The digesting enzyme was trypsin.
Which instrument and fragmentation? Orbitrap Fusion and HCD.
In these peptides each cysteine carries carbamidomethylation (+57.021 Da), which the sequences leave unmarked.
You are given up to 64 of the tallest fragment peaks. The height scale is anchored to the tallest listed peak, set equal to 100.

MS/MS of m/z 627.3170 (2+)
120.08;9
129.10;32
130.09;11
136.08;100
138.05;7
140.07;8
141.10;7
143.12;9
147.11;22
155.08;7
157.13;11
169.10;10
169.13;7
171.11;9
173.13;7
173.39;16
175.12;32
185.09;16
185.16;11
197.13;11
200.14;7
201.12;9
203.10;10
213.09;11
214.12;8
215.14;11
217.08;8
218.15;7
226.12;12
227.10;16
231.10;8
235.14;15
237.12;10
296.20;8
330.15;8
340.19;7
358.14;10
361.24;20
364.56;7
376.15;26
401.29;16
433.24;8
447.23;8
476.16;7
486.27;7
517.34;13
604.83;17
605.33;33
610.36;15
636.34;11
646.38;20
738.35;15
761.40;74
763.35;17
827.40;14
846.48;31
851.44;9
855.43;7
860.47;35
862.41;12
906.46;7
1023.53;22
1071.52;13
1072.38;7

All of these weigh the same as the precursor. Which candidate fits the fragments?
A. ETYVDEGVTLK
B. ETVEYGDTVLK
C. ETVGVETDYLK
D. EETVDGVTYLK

A, which is ETYVDEGVTLK. In terms of matched b and y ions, the counts are 8 for A, 3 for B, 3 for C and 1 for D.

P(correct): 99%
Fragment assignments: imm Y = 136.08, y7 = 761.40, y8 = 860.47, y1-H2O = 129.10, b3-H2O = 376.15, y1 = 147.11, y9 = 1023.53, y6 = 646.38, y3 = 361.24, y5 = 517.34, y1-NH3 = 130.09, b2-H2O = 213.09, a2 = 203.10, b2 = 231.10